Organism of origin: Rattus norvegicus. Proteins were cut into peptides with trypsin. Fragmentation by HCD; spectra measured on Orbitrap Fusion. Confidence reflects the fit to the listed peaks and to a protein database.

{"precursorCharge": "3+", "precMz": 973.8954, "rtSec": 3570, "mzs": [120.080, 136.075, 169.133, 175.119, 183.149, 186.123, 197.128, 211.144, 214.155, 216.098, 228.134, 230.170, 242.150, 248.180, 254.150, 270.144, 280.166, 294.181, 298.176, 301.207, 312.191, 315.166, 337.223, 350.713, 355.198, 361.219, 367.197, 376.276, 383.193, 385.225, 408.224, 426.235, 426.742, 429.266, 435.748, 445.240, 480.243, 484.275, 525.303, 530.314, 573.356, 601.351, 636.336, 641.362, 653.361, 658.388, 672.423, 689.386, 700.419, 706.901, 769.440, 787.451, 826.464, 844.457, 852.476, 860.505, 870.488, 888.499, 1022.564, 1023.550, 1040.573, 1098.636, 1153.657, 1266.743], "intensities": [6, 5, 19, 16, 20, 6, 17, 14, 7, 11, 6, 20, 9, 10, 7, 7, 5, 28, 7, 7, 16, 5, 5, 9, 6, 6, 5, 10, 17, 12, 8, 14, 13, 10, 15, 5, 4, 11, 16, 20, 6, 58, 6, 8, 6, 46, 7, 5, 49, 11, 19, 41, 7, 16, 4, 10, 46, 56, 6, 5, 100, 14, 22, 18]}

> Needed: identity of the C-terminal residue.
Arginine, R.

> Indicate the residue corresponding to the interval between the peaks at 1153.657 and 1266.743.
Difference 113.086, in line with leucine or isoleucine (L/I) (residue mass 113.084).

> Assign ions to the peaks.
y1 (175.119) | y3 (361.219) | y6 (658.388) | y8 (844.457) | y10 (1040.573) | y11 (1153.657) | y12 (1266.743) | b1 (301.207) | b3 (429.266) | b4 (530.314) | b5 (601.351) | b6 (700.419) | b7 (787.451) | b8 (888.499) | b10 (1098.636) | y4-NH3 (445.240) | y6-NH3 (641.362) | y10-H2O (1022.564) | y10-NH3 (1023.550) | b7-H2O (769.440) | b8-H2O (870.488) | a5 (573.356) | a6 (672.423) | a8 (860.505) | int. PV-CO (169.133) | int. PL-CO (183.149) | int. PV (197.128) | int. PL (211.144) | int. QI-CO (214.155) | int. TN (216.098) | int. VQ (228.134) | int. QI (242.150) | int. PVG (254.150) | int. PVT-H2O (280.166) | int. TPL-H2O (294.181) | int. PVT (298.176) | int. TPL (312.191) | int. TNV (315.166) | int. PVGE (383.193) | int. PLTN (426.235) | int. PVGEP (480.243) | int. PVTSV (484.275) | int. PLTNV (525.303) | int. PLTNVQ (653.361) | intact tag (230.170)

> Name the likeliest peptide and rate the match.
(+229.16)-AGATAVSTPLTNVQILLPVGEPVTSVR
Assignment confidence: confident

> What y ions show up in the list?
y1, y3, y6, y8, y10, y11 and y12.

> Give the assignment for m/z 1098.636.
The ion observed at m/z 1098.636 is b10. It represents the first 10 residues (AGATAVSTPL), charge 1+.

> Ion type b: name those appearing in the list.
b1, b3, b4, b5, b6, b7, b8 and b10.

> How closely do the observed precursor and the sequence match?
theoretical_mz=973.8954; error=0.0 ppm.